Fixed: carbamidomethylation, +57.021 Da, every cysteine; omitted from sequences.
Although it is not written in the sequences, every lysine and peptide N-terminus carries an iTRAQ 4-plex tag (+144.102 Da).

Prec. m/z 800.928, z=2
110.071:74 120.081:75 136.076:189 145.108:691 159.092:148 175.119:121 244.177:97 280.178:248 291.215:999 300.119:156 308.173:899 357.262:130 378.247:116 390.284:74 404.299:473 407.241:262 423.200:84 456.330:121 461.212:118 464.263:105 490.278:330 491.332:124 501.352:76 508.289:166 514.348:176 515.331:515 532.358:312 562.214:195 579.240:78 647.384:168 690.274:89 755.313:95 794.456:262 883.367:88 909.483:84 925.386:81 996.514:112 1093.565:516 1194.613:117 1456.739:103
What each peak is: 291.215 [y1 +K], 404.299 [y2 +L], 532.358 [y3 +Q], 647.384 [y4 +D], 794.456 [y5 +F], 909.483 [y6 +D], 996.514 [y7 +S], 1093.565 [y8 +P], 1194.613 [y9 +T], 308.173 [b1 +Y], 407.241 [b2 +V], 508.289 [b3 +T], 514.348 [y3-H2O], 515.331 [y3-NH3], 490.278 [b3-H2O], 280.178 [a1], 300.119 [internal PSD], 562.214 [internal PSDFD], 690.274 [internal PSDFDQ], 120.081 [imm F], 136.076 [imm Y], 145.108 [cleaved tag]
ID: YVTPSDFDQLK - 0.99
Modified residues: only the fixed ones; Elemental formula: C68[13C]6H113N15[15N]2O22; Calculated monoisotopic mass: 1599.8388 Da; Bonds covered: 10 of 10; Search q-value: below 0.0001; Order not shown by the fragments: none

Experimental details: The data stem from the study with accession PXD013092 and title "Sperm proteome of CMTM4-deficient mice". Sample origin: Mus musculus. Recorded for this sample: material: sperm; itraq mix: Cmtm4 knockout and wild type. enzyme=trypsin. Analysis was carried out on Q Exactive.